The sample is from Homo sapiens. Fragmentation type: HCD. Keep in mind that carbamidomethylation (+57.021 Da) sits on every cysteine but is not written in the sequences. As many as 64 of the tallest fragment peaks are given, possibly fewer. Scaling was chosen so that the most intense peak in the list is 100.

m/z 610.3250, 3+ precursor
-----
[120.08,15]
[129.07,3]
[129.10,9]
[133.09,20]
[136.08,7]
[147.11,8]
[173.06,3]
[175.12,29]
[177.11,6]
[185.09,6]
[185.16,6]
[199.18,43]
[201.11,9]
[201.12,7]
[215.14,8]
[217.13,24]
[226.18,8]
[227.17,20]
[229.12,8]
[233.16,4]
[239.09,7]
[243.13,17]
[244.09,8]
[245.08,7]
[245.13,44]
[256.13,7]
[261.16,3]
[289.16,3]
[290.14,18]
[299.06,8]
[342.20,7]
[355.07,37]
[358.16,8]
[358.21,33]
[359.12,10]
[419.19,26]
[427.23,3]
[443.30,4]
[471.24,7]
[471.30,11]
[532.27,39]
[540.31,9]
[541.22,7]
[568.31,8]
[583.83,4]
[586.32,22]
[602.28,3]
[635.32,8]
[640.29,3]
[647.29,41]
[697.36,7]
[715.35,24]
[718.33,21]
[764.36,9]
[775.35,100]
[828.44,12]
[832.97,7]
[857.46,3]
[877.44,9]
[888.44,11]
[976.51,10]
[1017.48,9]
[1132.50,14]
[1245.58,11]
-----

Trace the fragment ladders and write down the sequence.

The neutral mass is 1827.953 Da for the 3+ precursor at m/z 610.3250.

y series read C-terminus first; origin at water plus a proton (19.018):
y1 175.12: +156.10 = R
y2 290.14: +115.02 = D
y3 419.19: +129.05 = E
y4 532.27: +113.08 = L/I
y5 647.29: +115.02 = D
y6 718.33: +71.04 = A
y7 775.35: +57.02 = G
y8 888.44: +113.09 = L/I
y9 1017.48: +129.04 = E
y10 1132.50: +115.02 = D
y11 1245.58: +113.08 = L/I
Delta mass, final y ion to intact peptide (MH+): 583.38 = an unresolved gap

Together the steps give [gap 583.38]LDELGADLEDR, with each open stretch written as its mass. Read L as L or I.

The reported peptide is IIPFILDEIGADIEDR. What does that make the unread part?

- IIPFI: calculated 583.373, observed 583.38
Its calculated mass is 1827.962 Da, and the precursor gives 1827.953.

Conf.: confident, 99%
Annotation: 120.08 immonium F | 129.07 internal GA | 175.12 y1 | 199.18 a2 | 201.12 internal LD-CO | 215.14 internal EI-CO | 217.13 internal PF-CO | 227.17 b2 | 229.12 internal LD | 233.16 internal FI-CO | 243.13 internal EI | 244.09 internal GAD | 245.08 internal DE | 245.13 internal PF | 261.16 internal FI | 290.14 y2 | 342.20 internal ILD | 358.16 internal LDE | 358.21 internal IPF | 419.19 y3 | 471.24 internal ILDE | 532.27 y4 | 586.32 internal PFILD | 647.29 y5 | 718.33 y6 | 775.35 y7 | 888.44 y8 | 1017.48 y9 | 1132.50 y10 | 1245.58 y11